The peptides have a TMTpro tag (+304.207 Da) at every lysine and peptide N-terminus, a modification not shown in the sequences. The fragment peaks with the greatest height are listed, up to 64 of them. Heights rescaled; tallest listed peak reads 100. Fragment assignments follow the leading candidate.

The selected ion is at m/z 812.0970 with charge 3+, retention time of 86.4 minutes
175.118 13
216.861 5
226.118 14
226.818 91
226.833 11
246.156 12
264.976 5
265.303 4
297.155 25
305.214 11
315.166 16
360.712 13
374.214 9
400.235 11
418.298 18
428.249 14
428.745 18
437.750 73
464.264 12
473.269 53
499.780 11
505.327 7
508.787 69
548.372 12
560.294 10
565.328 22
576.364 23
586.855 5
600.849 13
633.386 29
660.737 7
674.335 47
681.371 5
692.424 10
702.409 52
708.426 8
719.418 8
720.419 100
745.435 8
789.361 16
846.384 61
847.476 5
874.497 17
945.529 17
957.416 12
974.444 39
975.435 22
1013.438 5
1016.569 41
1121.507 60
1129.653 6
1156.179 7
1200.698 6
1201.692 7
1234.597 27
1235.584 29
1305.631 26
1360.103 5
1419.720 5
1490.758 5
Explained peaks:
175.118,y1
246.156,y2
374.214,y3
560.294,y4
674.335,y5
789.361,y6
846.384,y7
974.444,y8
1121.507,y9
1234.597,y10
1305.631,y11
418.298,b1
505.327,b2
576.364,b3
633.386,b4
720.419,b5
874.497,b7
945.529,b8
1016.569,b9
1129.653,b10
1200.698,b11
957.416,y8-NH3
702.409,b5-H2O
548.372,a3
692.424,a5
226.118,int. PGA
297.155,int. PGAA
305.214,tag ion
1201.692,b11+i
Match: LSAGSPGAALALFQGDNWQAR
Chance of being right: 99%
Mods: only the fixed ones
Calculated mass: 2433.2725 Da
Precursor error: -1.4 ppm
Bond coverage: 19 of 20
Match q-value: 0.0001

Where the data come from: Proteins were cut into peptides with trypsin. Acquired on Orbitrap Fusion Lumos.